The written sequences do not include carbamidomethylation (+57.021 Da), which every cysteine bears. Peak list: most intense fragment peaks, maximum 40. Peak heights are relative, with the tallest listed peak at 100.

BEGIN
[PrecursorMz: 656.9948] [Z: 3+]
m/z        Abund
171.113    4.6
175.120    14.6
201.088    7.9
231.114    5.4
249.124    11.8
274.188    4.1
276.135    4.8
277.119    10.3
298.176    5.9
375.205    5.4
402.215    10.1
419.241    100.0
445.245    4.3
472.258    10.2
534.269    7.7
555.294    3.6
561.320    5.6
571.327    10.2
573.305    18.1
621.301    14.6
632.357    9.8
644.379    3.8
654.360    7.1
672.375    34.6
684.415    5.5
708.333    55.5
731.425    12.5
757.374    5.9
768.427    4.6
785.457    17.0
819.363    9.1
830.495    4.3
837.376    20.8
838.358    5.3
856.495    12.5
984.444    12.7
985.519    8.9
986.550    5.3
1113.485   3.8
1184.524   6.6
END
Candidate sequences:
1. TPVFQVLAEFESSDPFR (prob. 0.99)
Mods: none; Calculated mass: 1967.9629 Da; Matched intensity: 86%; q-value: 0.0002; Protein: Linear gramicidin synthase subunit B (lgrB1, A0ABY3YSQ8); Taxon: Streptomyces rimosus; Neutral mass: 1967.963 Da; Order not shown by the fragments: T1-V3, P15-F16
Labelled peaks: 419.241 -> y3; 708.333 -> y6; 672.375 -> b6; 837.376 -> y7; 573.305 -> b5; 785.457 -> b7; 175.120 -> y1; 621.301 -> y5; 984.444 -> y8; 856.495 -> b8; 249.124 -> internal EF-CO; 277.119 -> internal EF; 472.258 -> internal PVFQ; 571.327 -> internal PVFQV; 402.215 -> y3-NH3; 819.363 -> y7-H2O; 201.088 -> internal AE; 534.269 -> y4; 654.360 -> b6-H2O; 1184.524 -> y10; 298.176 -> b3; 375.205 -> internal VFQ; 276.135 -> internal FQ; 768.427 -> b7-NH3; 171.113 -> a2; 445.245 -> b4; 1113.485 -> y9; 644.379 -> a6; 555.294 -> b5-H2O

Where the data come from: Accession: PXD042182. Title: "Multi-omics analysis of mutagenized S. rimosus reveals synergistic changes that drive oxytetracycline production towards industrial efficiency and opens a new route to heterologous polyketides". The sample comes from Streptomyces rimosus subsp. rimosus. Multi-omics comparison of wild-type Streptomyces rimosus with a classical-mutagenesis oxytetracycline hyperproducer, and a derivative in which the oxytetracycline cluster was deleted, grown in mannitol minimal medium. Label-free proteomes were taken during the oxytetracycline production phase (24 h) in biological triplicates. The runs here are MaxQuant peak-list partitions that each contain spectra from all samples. Experimental condition: material: cells. The digestion used trypsin. Source instrument: Q Exactive HF. Fragments with a clear isotope pattern were recalculated as singly charged ions.